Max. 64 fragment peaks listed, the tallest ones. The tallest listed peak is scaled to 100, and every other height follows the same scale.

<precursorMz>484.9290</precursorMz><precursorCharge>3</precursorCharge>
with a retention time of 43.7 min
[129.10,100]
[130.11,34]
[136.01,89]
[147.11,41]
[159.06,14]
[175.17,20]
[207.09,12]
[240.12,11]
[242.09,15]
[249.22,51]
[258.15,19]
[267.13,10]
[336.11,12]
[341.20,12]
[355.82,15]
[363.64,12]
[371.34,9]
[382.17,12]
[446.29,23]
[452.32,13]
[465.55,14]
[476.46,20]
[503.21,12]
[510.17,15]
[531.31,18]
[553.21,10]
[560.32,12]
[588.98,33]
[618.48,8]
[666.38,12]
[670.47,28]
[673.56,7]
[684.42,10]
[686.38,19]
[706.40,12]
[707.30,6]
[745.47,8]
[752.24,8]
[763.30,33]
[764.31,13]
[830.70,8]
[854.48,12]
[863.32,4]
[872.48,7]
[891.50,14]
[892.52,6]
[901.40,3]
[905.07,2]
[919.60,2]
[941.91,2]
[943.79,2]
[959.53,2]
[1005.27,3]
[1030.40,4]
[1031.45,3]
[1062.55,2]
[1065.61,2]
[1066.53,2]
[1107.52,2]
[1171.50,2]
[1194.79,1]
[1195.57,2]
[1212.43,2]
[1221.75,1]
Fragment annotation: y1 = 147.11, y4 = 510.17, y6 = 706.40, y7 = 763.30, y7++ = 382.17, y8 = 891.50, y8++ = 446.29, y9++ = 503.21, y10++ = 531.31, y11++ = 588.98, y12++ = 670.47, b10 = 1030.40, y1-H2O = 129.10, y2-H2O = 258.15, a2 = 249.22, immonium Y = 136.01, y6 iso1 = 707.30, y7 iso1 = 764.31, y8 iso1 = 892.52, b10 iso1 = 1031.45
Best match: LYDGLKGPVSFEK 99%
Modified residues: none
Calculated mass: 1451.7660 Da
Explained intensity: 58%
Bond coverage: 10 of 12
Measured neutral mass: 1451.765 Da
Order not fixed by the main ion series: P8-V9, F11-E12

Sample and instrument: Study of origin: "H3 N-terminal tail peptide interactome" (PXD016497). Sample species: Xenopus laevis. Experimental condition: material: egg extract; extract: biotinylated H3.3 N-terminal tail peptide pull-down, streptavidin beads. The proteins underwent trypsin digestion. Recorded with HCD fragmentation (instrument: Orbitrap Fusion). Fragment tolerance: 0.5 m/z.